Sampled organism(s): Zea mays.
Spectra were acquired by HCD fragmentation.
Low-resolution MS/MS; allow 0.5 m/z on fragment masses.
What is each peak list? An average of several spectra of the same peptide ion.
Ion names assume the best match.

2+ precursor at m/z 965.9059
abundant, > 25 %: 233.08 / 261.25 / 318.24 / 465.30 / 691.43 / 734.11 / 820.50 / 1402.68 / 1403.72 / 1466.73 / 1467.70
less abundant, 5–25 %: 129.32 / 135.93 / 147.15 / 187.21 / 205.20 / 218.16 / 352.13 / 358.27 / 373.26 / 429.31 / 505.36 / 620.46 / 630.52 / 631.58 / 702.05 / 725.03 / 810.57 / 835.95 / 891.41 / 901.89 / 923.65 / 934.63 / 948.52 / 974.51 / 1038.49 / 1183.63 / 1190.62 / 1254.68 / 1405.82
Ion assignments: 147.15 y1; 218.16 y2; 505.36 y5; 620.46 y6; 691.43 y7; 820.50 y8; 891.41 y9; 1038.49 y10; 1254.68 y12; 1466.73 y14; 734.11 y14^2+; 835.95 y16^2+; 261.25 b2; 318.24 b3; 465.30 b4; 373.26 y4-17; 725.03 y14-18^2+; 233.08 a2; 1467.70 y14 iso1
Ranked matches: {"LFGM[+15.9949]PDTDM[+15.9949]AEADDTAAK": 0.99}
Modifications: oxidation on M4 and oxidation on M9; Molecular formula: C79H123N19O33S2; Calculated mass: 1929.7972 Da; Explained intensity: 60%; Order taken from the database: L1-F2, P5-D6, T7-D8, D14-A16